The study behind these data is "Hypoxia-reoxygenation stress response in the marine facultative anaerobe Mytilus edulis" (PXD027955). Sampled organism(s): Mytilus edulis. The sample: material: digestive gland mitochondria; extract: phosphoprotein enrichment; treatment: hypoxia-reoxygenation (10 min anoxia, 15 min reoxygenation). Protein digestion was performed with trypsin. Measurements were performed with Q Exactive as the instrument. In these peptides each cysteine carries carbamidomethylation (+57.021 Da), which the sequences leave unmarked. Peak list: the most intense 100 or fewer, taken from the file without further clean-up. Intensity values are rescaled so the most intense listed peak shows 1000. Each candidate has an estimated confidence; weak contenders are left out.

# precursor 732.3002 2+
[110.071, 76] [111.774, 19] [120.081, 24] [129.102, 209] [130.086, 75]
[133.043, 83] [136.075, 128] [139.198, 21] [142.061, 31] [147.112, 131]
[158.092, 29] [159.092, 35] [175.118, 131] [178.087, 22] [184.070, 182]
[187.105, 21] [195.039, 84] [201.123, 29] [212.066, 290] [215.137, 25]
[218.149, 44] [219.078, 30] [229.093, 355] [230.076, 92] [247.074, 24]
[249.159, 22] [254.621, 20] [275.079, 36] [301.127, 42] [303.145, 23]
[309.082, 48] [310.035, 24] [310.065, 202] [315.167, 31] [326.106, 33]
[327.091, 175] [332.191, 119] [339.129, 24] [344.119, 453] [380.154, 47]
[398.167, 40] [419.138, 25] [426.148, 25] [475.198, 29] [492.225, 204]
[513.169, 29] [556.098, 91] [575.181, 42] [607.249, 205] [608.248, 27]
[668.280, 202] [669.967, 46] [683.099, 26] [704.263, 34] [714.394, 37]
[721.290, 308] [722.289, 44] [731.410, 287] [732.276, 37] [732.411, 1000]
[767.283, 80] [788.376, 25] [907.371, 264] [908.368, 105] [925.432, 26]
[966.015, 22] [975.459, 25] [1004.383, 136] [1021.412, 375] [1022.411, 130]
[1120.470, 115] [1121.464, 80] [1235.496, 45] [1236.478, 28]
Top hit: NNDVNWNDCNAK
Certainty: secure, 99%
Mods: only the fixed ones | Calculated monoisotopic mass: 1462.5895 Da | Intensity explained: 56% | Bonds covered: 10 of 11 | Neutral mass: 1462.586 Da | Order not shown by the fragments: none
Annotation: 129.102 y1-18, 130.086 y1-17, 133.043 imm C(cam), 147.112 y1, 159.092 imm W, 201.123 y2-17, 212.066 b2-17, 218.149 y2, 229.093 b2, 230.076 internal ND, 275.079 internal CN, 301.127 internal NW, 315.167 y3-17, 326.106 b3-18, 327.091 b3-17, 332.191 y3, 344.119 b3, 475.198 y4-17, 492.225 y4, 607.249 y5, 608.248 y5 13C, 704.263 y6-17, 721.290 y6, 722.289 y6 13C, 907.371 y7, 908.368 y7 13C, 1004.383 y8-17, 1021.412 y8, 1022.411 y8 13C, 1120.470 y9, 1121.464 y9 13C, 1235.496 y10